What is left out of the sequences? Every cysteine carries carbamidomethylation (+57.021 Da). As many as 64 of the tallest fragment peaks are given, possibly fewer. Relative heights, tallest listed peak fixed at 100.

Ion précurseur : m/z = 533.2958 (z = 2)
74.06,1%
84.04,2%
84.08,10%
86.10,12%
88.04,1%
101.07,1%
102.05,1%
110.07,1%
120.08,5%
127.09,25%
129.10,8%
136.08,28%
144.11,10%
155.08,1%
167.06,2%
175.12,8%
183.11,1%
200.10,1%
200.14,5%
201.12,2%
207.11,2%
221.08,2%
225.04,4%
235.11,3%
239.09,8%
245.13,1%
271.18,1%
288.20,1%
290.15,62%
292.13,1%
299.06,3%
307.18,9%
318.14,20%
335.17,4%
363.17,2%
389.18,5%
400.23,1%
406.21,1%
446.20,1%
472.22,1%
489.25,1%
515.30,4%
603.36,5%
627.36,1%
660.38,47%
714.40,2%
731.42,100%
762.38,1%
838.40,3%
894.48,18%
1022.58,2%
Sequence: K(carb)YAGAPFLR [70%]; alternatively (carb)-KYAGAPFLR [15%]
The site of the modification is ambiguous.
Organism: Pseudomonas aeruginosa
Assigned peaks, assuming the first: y7 at 731.42, y6 at 660.38, immonium Y at 136.08, b2-NH3 at 318.14, y8 at 894.48, immonium L/I at 86.10, a1 at 144.11, a2 at 307.18, y1 at 175.12, y5 at 603.36, b3-NH3 at 389.18, immonium F at 120.08, b2 at 335.17, y4-NH3 at 515.30, internal YA at 235.11, internal YA-CO at 207.11, internal YAGA at 363.17, internal AGA at 200.10, internal YAG at 292.13, y2 at 288.20, b4-NH3 at 446.20, b3 at 406.21, internal PF at 245.13, y2-NH3 at 271.18

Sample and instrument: Sample organism: Pseudomonas aeruginosa BWHPSA046. Proteolysis: trypsin. Acquisition was done on Q Exactive Plus. Multiply charged fragments may be listed at their singly charged m/z, since the data were charge-deconvoluted.